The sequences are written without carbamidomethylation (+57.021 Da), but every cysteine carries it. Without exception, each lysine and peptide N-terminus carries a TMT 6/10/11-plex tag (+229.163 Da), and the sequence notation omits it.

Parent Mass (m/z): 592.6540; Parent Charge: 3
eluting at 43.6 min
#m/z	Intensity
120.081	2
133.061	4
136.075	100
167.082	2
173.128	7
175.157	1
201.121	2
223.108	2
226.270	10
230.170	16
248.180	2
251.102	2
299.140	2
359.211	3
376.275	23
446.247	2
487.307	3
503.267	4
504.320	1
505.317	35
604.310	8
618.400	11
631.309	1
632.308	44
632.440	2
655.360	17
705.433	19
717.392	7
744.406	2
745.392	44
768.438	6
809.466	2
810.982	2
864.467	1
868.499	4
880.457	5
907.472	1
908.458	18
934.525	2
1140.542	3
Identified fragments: 376.275 y1 +K, 505.317 y2 +E, 618.400 y3 +I, 705.433 y4 +S, 868.499 y5 +Y, 359.211 b1 +E, 446.247 b2 +S, 503.267 b3 +G, 632.308 b4 +E, 745.392 b5 +L, 908.458 b6 +Y, 487.307 y2-H2O, 1140.542 b8-H2O, 604.310 a4, 717.392 a5, 880.457 a6, 173.128 int SI-CO, 201.121 int SI, 223.108 int YS-CO, 251.102 int YS, 136.075 Imm-Y, 230.170 intact tag
Proposed sequence: ESGELYYSIEK (confidence 0.99)
Chemical formula: C75[13C]8H128N14[15N]2O26; Calculated mass: 1774.9395 Da; Error: +0.4 ppm; Share of listed intensity explained: 86%; Bonds covered: 10 of 10; Protein: TP53-binding protein 1 (TP53BP1, Q12888); Residues: 1564-1574; Protein's organism: Homo sapiens; Observed mass: 1774.940 Da; Residues the ladder does not order: none

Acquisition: Sample organism: Homo sapiens. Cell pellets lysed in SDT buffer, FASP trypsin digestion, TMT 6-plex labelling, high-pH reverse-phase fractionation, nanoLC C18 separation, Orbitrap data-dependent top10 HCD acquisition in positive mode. Experimental condition: strain: SaOS-2; material: osteosarcoma cells; tmt mix: MST4 overexpression and empty vector control, three replicates each. Peptides were produced with trypsin as the protease. Run on Orbitrap Fusion, fragmented with HCD.